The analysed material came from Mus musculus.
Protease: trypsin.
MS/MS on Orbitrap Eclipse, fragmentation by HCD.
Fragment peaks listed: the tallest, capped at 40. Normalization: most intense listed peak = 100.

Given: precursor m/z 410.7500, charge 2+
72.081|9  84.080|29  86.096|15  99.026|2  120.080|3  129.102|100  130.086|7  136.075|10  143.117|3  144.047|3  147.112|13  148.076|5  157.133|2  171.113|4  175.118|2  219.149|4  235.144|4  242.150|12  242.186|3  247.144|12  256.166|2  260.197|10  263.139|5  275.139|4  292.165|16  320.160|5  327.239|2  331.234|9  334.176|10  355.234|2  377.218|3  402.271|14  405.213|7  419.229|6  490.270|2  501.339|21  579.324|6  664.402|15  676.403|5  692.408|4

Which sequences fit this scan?
[+57.0215]-VYVAALK
Chance of being right: 0.85
Close rivals: something unlisted, 0.15

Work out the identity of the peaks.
{"147.112": "y1", "260.197": "y2", "331.234": "y3", "402.271": "y4", "501.339": "y5", "664.402": "y6", "320.160": "b2", "419.229": "b3", "490.270": "b4", "130.086": "y1-NH3", "242.186": "y2-H2O", "129.102": "a1", "292.165": "a2", "143.117": "int. VA-CO", "171.113": "int. VA", "235.144": "int. YV-CO", "242.150": "int. VAA", "256.166": "int. AAL", "263.139": "int. YV", "334.176": "int. YVA", "355.234": "int. VAAL", "405.213": "int. YVAA", "72.081": "immonium V", "84.080": "immonium K-NH3", "86.096": "immonium L/I", "136.075": "immonium Y"}